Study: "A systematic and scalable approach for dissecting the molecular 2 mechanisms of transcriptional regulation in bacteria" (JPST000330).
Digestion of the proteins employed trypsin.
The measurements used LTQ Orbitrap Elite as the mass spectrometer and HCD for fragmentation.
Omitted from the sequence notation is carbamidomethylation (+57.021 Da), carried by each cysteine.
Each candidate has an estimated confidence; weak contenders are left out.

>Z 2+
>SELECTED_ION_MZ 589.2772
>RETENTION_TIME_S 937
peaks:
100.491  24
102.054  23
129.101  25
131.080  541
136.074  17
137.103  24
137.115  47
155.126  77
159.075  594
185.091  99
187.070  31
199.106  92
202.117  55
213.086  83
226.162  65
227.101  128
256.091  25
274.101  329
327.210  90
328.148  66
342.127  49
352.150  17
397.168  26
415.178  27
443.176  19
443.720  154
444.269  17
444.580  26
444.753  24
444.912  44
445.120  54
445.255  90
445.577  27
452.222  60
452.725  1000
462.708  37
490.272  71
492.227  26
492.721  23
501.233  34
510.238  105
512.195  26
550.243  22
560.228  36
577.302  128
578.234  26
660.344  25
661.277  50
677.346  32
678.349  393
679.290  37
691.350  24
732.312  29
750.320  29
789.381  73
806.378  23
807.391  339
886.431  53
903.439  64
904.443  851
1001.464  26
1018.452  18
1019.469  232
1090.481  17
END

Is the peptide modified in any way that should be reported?
Yes, the following: a heavy SILAC label on K11.

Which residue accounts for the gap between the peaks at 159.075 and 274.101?
gap=115.026; residue=aspartate (D); residue mass=115.027

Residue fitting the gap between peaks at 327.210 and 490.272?
Peak-to-peak difference 163.062; matches tyrosine (Y), residue mass 163.063.

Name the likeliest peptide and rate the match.
SADPETSYTAK(+8)
Match confidence: 99%

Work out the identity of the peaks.
imm(E) 102.054, a2 131.080, imm(Y) 136.074, y1-H2O 137.115, y1 155.126, b2 159.075, DP-CO internal 185.091, AD internal 187.070, PE-CO internal 199.106, DP internal 213.086, y2 226.162, PE internal 227.101, b3-H2O 256.091, b3 274.101, y3 327.210, PET internal 328.148, DPE internal 342.127, TSY internal 352.150, PETS internal 415.178, DPET internal 443.176, y8-H2O^2 443.720, y8^2 452.725, y4 490.272, y9-H2O^2 501.233, y9^2 510.238, y5 577.302, PETSY internal 578.234, y6-H2O 660.344, y6 678.349, PETSYT internal 679.290, y7-H2O 789.381, y7 807.391, y8-H2O 886.431, y8 904.443, y9-H2O 1001.464, y9 1019.469

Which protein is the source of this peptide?
Histidine biosynthesis bifunctional protein HisIE (hisI, Q9S5G3), residues 127 to 137.